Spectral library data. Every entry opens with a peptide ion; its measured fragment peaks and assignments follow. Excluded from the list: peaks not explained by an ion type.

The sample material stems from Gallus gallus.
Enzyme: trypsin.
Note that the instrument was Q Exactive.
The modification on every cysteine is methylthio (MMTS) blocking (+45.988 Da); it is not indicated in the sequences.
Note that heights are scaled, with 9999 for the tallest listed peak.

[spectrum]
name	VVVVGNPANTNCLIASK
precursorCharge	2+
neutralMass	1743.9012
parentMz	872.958
'130.08': 268 <y1-NH3+>
'147.11': 664 <y1+>
'171.15': 4997 <a2+>
'199.14': 9999 <b2+>
'234.15': 1203 <y2+>
'256.17': 1061 <int. VVG>
'271.14': 1142 <int. VGN>
'283.14': 785 <int. NPA>
'298.21': 5737 <b3+>
'305.18': 2104 <y3+>
'355.23': 1263 <int. VVVG>
'418.27': 840 <y4+>
'454.31': 379 <b5+>
'498.23': 284 <int. PANTN>
'531.35': 385 <y5+>
'551.32': 365 <b6-NH3+>
'568.35': 413 <b6+>
'580.78': 534 <y11-NH3++>
'589.29': 2348 <y11++>
'647.23': 364 <int. PANTNC>
'680.35': 671 <y6+>
'794.39': 730 <y7+>
'895.44': 1000 <y8+>
'1009.48': 1639 <y9+>
'1080.52': 877 <y10+>
'1177.57': 6357 <y11+>
'1291.62': 1047 <y12+>
'1348.64': 2778 <y13+>
'1447.70': 908 <y14+>
'1546.78': 304 <y15+>
Conf.: secure, 99%

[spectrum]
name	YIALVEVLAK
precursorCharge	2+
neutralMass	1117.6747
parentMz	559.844
'102.06': 818 <immonium E>
'136.08': 9999 <immonium Y>
'147.11': 1061 <y1+>
'201.12': 1334 <y2-NH3+>
'213.16': 866 <int. LV>
'218.15': 937 <y2+>
'229.12': 1706 <int. VE>
'249.16': 8612 <a2+>
'277.15': 2580 <b2+>
'328.19': 765 <int. VEV>
'331.23': 839 <y3+>
'342.20': 655 <int. LVE>
'348.19': 926 <b3+>
'413.24': 1752 <int. ALVE>
'430.30': 826 <y4+>
'441.27': 411 <int. LVEV>
'658.42': 1139 <y6+>
'842.53': 4170 <y8+>
Conf.: secure, 99%

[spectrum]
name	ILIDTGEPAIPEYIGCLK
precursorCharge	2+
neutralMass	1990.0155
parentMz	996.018
'129.10': 521 <y1-H2O+>
'136.08': 917 <immonium Y>
'147.11': 723 <y1+>
'187.07': 505 <int. GE>
'217.08': 564 <int. DT>
'282.18': 696 <int. PAI>
'312.15': 604 <int. IDT-H2O>
'330.17': 971 <int. IDT>
'340.26': 303 <b3+>
'342.20': 674 <int. LID>
'355.16': 269 <int. GEPA>
'387.19': 434 <int. IDTG>
'390.17': 1123 <int. PEY>
'403.15': 1304 <int. DTGE>
'443.25': 607 <int. LIDT>
'455.29': 529 <b4+>
'466.22': 1594 <y4+>
'579.30': 1099 <y5+>
'709.27': 549 <int. PEYIGC>
'742.37': 1338 <y6+>
'968.46': 9999 <y8+>
'1081.54': 1064 <y9+>
'1249.63': 8700 <y11+>
'1378.66': 407 <y12+>
'1435.69': 1242 <y13+>
'1536.72': 807 <y14+>
'1651.75': 895 <y15+>
Conf.: secure, 99%

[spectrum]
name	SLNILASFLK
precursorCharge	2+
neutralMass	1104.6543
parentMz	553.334
'120.08': 2346 <immonium F>
'129.10': 1289 <y1-H2O+>
'147.11': 1415 <y1+>
'157.13': 278 <int. LA-CO>
'173.13': 9999 <a2+>
'185.13': 845 <int. LA>
'201.12': 2583 <b2+>
'228.13': 947 <int. LN>
'235.11': 283 <int. SF>
'254.15': 253 <int. LAS-H2O>
'260.20': 859 <y2+>
'272.16': 382 <int. LAS>
'288.13': 449 <int. ASF-H2O>
'306.14': 438 <int. ASF>
'341.22': 370 <int. LNI>
'407.27': 1009 <y3+>
'494.30': 743 <y4+>
'565.33': 1758 <y5+>
'678.42': 3047 <y6+>
'905.55': 2182 <y8+>
Conf.: secure, 99%